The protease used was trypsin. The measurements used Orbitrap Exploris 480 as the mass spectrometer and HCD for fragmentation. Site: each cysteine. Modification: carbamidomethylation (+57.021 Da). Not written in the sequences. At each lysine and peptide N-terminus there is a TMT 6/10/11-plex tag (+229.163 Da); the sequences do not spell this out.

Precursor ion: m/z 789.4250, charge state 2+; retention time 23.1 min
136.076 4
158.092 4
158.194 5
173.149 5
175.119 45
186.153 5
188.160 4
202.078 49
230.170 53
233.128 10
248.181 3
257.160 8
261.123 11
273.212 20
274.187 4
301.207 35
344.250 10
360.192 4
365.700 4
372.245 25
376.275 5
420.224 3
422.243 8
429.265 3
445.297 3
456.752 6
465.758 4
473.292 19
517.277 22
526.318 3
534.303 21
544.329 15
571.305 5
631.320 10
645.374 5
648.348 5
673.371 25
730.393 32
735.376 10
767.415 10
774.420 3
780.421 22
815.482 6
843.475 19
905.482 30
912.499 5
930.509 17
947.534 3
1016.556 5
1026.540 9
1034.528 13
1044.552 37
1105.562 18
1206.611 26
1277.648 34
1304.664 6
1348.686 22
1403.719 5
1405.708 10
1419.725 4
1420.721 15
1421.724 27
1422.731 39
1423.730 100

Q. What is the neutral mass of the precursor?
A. Mass (neutral) 1576.835 Da, computed as (m/z − 1.00728) × 2.

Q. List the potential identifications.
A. AATAEGISNPYVR
Conf.: 0.99
Competing matches: none

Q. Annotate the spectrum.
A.
immonium Y 136.08
y1-NH3 158.09
y1 175.12
tag ion 230.17
internal-PY-CO 233.13
y2-NH3 257.16
internal-PY 261.12
a1 273.21
y2 274.19
b1 301.21
a2 344.25
internal-PYV 360.19
b2 372.25
y3-NH3 420.22
a3 445.30
b3 473.29
y4-NH3 517.28
b4-H2O 526.32
y4 534.30
b4 544.33
y5-NH3 631.32
a5 645.37
y5 648.35
b5 673.37
b6 730.39
y6 735.38
parent-H2O++ 780.42
a7 815.48
b7 843.48
y8 905.48
b8-H2O 912.50
b8 930.51
a9 1016.56
b9-H2O 1026.54
y9 1034.53
b9 1044.55
y10 1105.56
y11 1206.61
y12 1277.65
b11 1304.66

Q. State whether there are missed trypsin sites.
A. It has none.

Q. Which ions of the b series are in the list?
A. b1, b2, b3, b4, b5, b6, b7, b8, b9 and b11.

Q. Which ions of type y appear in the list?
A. y1, y2, y4, y5, y6, y8, y9, y10, y11 and y12.